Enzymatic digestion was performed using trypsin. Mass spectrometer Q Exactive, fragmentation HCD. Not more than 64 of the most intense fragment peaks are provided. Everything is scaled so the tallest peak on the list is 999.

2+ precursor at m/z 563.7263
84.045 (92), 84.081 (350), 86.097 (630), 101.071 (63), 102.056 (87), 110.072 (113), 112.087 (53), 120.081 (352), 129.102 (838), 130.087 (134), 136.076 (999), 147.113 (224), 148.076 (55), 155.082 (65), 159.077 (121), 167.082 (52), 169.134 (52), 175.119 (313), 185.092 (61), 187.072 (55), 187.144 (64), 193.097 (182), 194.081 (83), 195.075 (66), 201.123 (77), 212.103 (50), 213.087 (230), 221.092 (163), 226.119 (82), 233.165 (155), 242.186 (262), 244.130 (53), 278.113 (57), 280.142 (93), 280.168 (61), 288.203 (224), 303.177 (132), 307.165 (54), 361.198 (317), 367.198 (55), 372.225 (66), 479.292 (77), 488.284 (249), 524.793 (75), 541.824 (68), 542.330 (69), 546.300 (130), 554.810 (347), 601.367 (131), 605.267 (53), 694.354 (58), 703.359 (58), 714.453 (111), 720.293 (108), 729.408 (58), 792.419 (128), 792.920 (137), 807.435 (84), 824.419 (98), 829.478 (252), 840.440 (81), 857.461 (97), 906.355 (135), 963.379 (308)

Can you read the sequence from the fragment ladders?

Precursor m/z 563.7263, charge 2+, neutral mass 1125.438 Da.

Beginning at water plus a proton (19.018), read the y ions from the C-terminus:
y1 175.119: +156.101 = R
y2 361.198: +186.079 = W
y4 605.267: +244.069 = a gap, perhaps D + E, or M(+15.99) + P
y5 720.293: +115.026 = D
y? 906.355: +186.062 = a gap, perhaps W, or A + D, or E + G
y? 963.379: +57.024 = G
Beyond the last y ion, up to the whole peptide (MH+): 163.07 = Y

Starting from a proton (1.007), the b series reads from the N-terminus:
b2 221.092: +220.085 = a gap, perhaps G + Y
b3 278.113: +57.021 = G

From b 278.113, y 720.293 and the neutral mass: 129.05 = E

Together the steps give YGGED(244.069 Da)WR, with each open stretch written as its mass.

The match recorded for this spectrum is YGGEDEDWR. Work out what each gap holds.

- ED: calculated 244.070, observed 244.069
Total: 1125.436 Da calculated, 1125.438 Da from the precursor.

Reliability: 99%
Peak annotations: 175.119 y1 | 361.198 y2 | 605.267 y4 | 720.293 y5 | 906.355 y7 | 963.379 y8 | 221.092 b2 | 278.113 b3 | 193.097 a2 | 84.045 imm(E-H2O) | 102.056 imm(E) | 112.087 imm(R-NH3) | 136.076 imm(Y)